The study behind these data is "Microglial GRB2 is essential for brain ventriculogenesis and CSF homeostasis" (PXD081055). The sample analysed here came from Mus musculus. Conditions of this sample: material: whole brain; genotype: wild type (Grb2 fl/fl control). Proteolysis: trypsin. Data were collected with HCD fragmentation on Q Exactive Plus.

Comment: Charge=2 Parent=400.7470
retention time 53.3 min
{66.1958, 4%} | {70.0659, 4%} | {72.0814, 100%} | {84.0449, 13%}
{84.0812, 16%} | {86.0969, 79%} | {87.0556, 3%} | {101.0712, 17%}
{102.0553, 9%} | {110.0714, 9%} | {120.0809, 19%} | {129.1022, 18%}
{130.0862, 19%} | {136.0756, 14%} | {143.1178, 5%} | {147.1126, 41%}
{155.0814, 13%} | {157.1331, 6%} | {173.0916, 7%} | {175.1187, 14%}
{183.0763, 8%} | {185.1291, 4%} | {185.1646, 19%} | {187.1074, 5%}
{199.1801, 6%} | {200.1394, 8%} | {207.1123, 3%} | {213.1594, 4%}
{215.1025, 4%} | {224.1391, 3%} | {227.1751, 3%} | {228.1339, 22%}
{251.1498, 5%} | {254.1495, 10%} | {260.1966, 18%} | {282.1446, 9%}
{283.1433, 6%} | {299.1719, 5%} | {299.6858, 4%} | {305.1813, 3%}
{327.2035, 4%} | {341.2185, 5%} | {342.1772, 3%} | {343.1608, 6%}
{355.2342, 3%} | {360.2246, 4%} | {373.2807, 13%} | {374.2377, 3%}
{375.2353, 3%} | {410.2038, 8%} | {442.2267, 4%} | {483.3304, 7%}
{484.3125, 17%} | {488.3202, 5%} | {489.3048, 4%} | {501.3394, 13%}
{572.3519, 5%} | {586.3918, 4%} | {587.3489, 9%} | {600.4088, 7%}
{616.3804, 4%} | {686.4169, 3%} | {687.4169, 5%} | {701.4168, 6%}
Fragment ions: 72.0814 imm. V | 84.0449 imm. Q-NH3 | 84.0812 imm. K-NH3 | 86.0969 imm. L/I | 101.0712 imm. Q | 129.1022 y1-H2O | 130.0862 y1-NH3 | 147.1126 y1 | 187.1074 a2 | 215.1025 b2 | 260.1966 y2 | 341.2185 internal-QVL | 343.1608 internal-DVQ | 442.2267 b4 | 586.3918 y5 | 701.4168 y6
Interpretation: VDVQVLK (0.75)
Looks chimeric with: LVNLNVK (2+, m/z 400.26): 213.1594 b2 | 327.2035 b3 | 360.2246 y3 | 587.3489 y5 | 686.4169 y6